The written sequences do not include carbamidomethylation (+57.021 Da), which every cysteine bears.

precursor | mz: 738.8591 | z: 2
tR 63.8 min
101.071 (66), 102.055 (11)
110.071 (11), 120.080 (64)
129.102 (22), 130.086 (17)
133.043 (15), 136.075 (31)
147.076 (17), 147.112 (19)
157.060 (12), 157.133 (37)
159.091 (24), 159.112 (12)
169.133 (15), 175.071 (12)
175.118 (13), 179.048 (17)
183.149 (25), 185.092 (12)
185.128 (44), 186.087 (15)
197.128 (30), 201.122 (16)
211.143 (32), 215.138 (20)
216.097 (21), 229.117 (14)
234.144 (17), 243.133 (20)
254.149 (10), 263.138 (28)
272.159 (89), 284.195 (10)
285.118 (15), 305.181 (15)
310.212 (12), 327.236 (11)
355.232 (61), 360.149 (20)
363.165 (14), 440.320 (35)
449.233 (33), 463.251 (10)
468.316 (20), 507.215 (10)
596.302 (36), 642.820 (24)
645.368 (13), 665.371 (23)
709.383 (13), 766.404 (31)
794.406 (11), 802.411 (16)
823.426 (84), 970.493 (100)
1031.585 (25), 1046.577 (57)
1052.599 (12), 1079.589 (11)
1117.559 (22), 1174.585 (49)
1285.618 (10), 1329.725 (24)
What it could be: {"SSQGFFGGLFGSASK": "99%"}
Modified residues: none
Calculated mass: 1475.7045 Da
Precursor mass error: -0.6 ppm
Intensity explained: 45%
Cleavages seen: 12 of 14
Protein match: Alpha-soluble NSF attachment protein-like (LOC116298444, A0A6P8IBE6)
Residues: 23-37
Observed mass: 1475.704 Da
Residues whose order the peaks leave open: G11-S12
Fragment ions: y1 = 147.112 | y2 = 234.144 | y3 = 305.181 | y5 = 449.233 | y6 = 596.302 | y7 = 709.383 | y8 = 766.404 | y9 = 823.426 | y10 = 970.493 | y11 = 1117.559 | y12 = 1174.585 | b2 = 175.071 | b4 = 360.149 | b5 = 507.215 | y1-H2O = 129.102 | y1-NH3 = 130.086 | y13-NH3 = 1285.618 | y13-H2O++ = 642.820 | b2-H2O = 157.060 | b3-H2O = 285.118 | a2 = 147.076 | internal-GSA = 216.097 | internal-FGSA = 363.165 | immonium Q = 101.071 | immonium F = 120.080

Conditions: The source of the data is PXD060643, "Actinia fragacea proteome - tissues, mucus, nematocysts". Organism: Actinia fragacea. The sample: extract: SDT buffer protein extract, trypsin digest. Protein digestion was performed with trypsin. Note that the instrument was Q Exactive HF.